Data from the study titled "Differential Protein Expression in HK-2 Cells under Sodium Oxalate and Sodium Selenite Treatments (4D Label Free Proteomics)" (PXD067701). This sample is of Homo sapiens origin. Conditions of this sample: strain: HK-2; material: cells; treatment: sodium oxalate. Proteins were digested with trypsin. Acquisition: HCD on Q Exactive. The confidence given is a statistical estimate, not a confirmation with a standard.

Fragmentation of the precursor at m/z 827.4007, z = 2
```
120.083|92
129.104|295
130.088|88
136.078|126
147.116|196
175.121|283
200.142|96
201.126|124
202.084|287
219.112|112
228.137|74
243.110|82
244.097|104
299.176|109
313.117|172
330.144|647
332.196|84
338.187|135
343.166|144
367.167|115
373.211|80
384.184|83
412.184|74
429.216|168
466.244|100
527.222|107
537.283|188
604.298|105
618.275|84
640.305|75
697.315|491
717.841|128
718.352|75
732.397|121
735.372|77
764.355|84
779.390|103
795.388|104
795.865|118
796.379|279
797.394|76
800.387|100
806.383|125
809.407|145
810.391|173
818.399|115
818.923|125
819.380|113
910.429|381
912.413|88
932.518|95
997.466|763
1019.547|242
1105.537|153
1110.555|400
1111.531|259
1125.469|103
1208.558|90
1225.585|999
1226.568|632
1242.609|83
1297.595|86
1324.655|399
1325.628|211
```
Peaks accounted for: 175.12 y1+, 338.19 y2+, 466.24 y3+, 537.28 y4+, 697.32 y5+, 796.38 y6+, 910.43 y7+, 997.47 y8+, 1110.56 y9+, 1225.59 y10+, 1324.66 y11+, 202.08 b2+, 330.14 b3+, 429.22 b4+, 1208.56 y10-NH3+, 604.30 y10-H2O++, 717.84 y12-H2O++, 718.35 y12-NH3++, 313.12 b3-NH3+, 412.18 b4-NH3+, 527.22 b5-NH3+, 640.31 b6-NH3+, 818.40 p-H2O++, 200.14 int. QV-CO, 201.13 int. LS, 228.14 int. QV, 243.11 int. NQ, 343.17 int. QVD, 136.08 imm(Y)
Interpretation: SNQVDLSNVC(+57.02)AQYR
Conf.: very strong
Other contenders: none in contention
PTMs: carbamidomethylation on C10
Molecular formula: C67H108N22O25S
Precursor error: +17.6 ppm
Source protein: Nuclear pore complex protein Nup155 (NUP155, O75694)
Residues: 908-921
Species: Homo sapiens